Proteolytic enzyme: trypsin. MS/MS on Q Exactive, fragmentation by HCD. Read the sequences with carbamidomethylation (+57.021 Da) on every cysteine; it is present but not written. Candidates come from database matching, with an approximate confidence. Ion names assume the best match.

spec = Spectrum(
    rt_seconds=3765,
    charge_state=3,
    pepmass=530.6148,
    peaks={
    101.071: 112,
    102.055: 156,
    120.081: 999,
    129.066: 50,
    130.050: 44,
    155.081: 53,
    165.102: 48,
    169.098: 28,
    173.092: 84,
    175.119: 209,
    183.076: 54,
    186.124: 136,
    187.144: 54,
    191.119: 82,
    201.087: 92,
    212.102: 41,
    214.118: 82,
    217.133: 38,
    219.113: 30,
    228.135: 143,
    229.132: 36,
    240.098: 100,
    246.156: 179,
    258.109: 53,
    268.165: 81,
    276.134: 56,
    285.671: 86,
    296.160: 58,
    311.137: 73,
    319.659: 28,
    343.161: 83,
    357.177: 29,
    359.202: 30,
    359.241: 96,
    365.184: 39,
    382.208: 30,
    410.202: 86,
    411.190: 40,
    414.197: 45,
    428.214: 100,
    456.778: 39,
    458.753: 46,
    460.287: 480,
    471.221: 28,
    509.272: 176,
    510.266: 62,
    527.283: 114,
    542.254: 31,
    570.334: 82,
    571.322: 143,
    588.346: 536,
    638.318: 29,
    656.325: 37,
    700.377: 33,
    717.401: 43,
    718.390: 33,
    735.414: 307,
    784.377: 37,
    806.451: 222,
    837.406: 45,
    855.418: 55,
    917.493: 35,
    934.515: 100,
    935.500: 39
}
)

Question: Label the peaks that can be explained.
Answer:
- 101.071: Q immonium
- 102.055: a1
- 120.081: F immonium
- 173.092: a2
- 175.119: y1
- 183.076: b2-H2O
- 186.124: internal NV-CO
- 191.119: internal AF-CO
- 201.087: b2
- 214.118: internal NV
- 219.113: internal AF
- 228.135: internal IN
- 229.132: y2-NH3
- 240.098: internal EQ-H2O
- 246.156: y2
- 258.109: internal EQ
- 276.134: internal FQ
- 285.671: y5-H2O(2+)
- 296.160: b3-H2O
- 343.161: internal NVE
- 357.177: internal VEQ
- 359.202: y6-H2O(2+)
- 359.241: y3
- 410.202: b4-H2O
- 411.190: b4-NH3
- 428.214: b4
- 458.753: y8-H2O(2+)
- 460.287: y4
- 471.221: internal NVEQ
- 509.272: b5-H2O
- 527.283: b5
- 570.334: y5-H2O
- 571.322: y5-NH3
- 588.346: y5
- 638.318: b6-H2O
- 656.325: b6
- 717.401: y6-H2O
- 718.390: y6-NH3
- 735.414: y6
- 784.377: b7
- 806.451: y7
- 837.406: b8-H2O
- 855.418: b8
- 934.515: y8

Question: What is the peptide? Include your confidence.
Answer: EAINVEQAFQTIAR [99%]

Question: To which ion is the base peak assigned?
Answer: m/z 120.081 = F immonium; the immonium ion of phenylalanine.

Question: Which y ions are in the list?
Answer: y1, y2, y3, y4, y5, y6, y7 and y8.

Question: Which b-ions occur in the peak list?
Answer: b2, b4, b5, b6, b7 and b8.